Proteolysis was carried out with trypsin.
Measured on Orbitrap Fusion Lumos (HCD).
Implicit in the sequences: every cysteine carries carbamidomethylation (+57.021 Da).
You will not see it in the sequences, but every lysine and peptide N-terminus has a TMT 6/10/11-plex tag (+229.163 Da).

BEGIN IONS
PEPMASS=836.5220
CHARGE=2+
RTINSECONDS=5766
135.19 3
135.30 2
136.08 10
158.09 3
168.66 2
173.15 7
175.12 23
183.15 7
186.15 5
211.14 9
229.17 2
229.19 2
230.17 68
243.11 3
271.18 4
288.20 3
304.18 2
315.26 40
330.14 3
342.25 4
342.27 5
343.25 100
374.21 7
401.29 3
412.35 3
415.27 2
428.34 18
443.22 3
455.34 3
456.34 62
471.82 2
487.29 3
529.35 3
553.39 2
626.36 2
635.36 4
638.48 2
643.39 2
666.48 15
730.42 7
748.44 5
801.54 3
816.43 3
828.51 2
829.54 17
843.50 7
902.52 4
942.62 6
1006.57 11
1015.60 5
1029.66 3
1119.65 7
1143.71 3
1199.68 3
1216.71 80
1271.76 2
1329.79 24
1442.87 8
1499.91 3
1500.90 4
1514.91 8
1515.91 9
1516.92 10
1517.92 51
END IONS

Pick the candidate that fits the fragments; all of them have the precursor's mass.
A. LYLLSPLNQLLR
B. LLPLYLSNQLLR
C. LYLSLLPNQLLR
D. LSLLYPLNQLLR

The answer is B, LLPLYLSNQLLR. Matched b and y ions per candidate: 10 for A, 20 for B, 10 for C and 10 for D.

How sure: 0.99
Peak identities: 136.08 is imm Y; 158.09 is y1-NH3; 175.12 is y1; 183.15 is int. LP-CO; 211.14 is int. LP; 230.17 is tag ion; 243.11 is int. NQ; 271.18 is y2-NH3; 288.20 is y2; 315.26 is a1; 330.14 is int. SNQ; 343.25 is b1; 374.21 is int. PLY; 401.29 is y3; 428.34 is a2; 443.22 is int. LSNQ; 456.34 is b2; 487.29 is int. LPLY; 529.35 is y4; 553.39 is b3; 626.36 is y5-NH3; 638.48 is a4; 643.39 is y5; 666.48 is b4; 730.42 is y6; 801.54 is a5; 829.54 is b5; 843.50 is y7; 942.62 is b6; 1006.57 is y8; 1029.66 is b7; 1119.65 is y9; 1143.71 is b8; 1199.68 is y10-NH3; 1216.71 is y10; 1271.76 is b9; 1329.79 is y11